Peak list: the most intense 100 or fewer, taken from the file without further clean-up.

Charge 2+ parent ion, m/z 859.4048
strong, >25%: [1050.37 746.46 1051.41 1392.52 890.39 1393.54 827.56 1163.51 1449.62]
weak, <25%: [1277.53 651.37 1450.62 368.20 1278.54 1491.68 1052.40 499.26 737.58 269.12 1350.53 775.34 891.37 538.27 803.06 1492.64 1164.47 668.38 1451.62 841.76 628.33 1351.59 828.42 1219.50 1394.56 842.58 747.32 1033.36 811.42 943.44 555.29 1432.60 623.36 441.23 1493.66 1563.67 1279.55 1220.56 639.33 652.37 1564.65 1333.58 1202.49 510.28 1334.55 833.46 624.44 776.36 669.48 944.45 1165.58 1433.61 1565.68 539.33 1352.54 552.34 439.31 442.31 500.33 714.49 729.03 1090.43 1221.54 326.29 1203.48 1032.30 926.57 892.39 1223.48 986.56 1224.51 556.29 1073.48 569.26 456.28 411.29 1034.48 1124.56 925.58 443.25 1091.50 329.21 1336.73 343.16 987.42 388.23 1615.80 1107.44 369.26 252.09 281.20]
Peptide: ILVDNLC[Carbamidomethyl]DM[Oxidation]EMVNK[Label:13C(6)15N(2)] (prob. 99%)
Mods: carbamidomethylation on C7, oxidation on M9 and a heavy SILAC label on K14
Molecular formula: C64[13C]6H120N16[15N]2O25S3
Calculated monoisotopic mass: 1716.7976 Da
Precursor error: -1.5 ppm
Share of listed intensity explained: 77%
Bond coverage: 13 of 13
Protein's organism: Homo sapiens
Observed mass: 1716.795 Da
Identified fragments:
mz,ion
252.09,y2-NH3
269.12,y2
326.29,b3
368.20,y3
369.26,y3 isotope
441.23,b4
499.26,y4
500.33,y4 isotope
538.27,b5-NH3
539.33,b5-NH3 isotope
555.29,b5
556.29,b5 isotope
628.33,y5
639.33,y10++
651.37,b6-NH3
652.37,b6-NH3 isotope
668.38,b6
669.48,b6 isotope
746.46,y12++
775.34,y6
776.36,y6 isotope
803.06,y13++
811.42,b7-NH3
828.42,b7
890.39,y7
891.37,y7 isotope
943.44,b8
944.45,b8 isotope
1032.30,y8-H2O
1033.36,y8-NH3
1034.48,y8-NH3 isotope
1050.37,y8
1051.41,y8 isotope
1073.48,b9-NH3
1090.43,b9
1091.50,b9 isotope
1163.51,y9
1164.47,y9 isotope
1202.49,b10-NH3
1203.48,b10-NH3 isotope
1219.50,b10
1220.56,b10 isotope
1277.53,y10
1278.54,y10 isotope
1333.58,b11-NH3
1334.55,b11-NH3 isotope
1350.53,b11
1351.59,b11 isotope
1392.52,y11
1393.54,y11 isotope
1432.60,b12-NH3
1433.61,b12-NH3 isotope
1449.62,b12
1450.62,b12 isotope
1491.68,y12
1492.64,y12 isotope
1563.67,b13
1564.65,b13 isotope

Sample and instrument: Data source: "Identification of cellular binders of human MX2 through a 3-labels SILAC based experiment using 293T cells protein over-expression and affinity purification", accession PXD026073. Sample origin: Homo sapiens. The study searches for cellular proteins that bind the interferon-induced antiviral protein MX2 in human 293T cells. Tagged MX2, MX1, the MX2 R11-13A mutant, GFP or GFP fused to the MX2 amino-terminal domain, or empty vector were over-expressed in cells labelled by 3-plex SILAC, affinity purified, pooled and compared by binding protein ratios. The sample: strain: 293T; material: cell lysate; extract: streptavidin affinity purification. Peptides were produced with trypsin as the protease. Run on LTQ Orbitrap Velos. Fragments were measured at unit resolution, so match them within 0.5 m/z.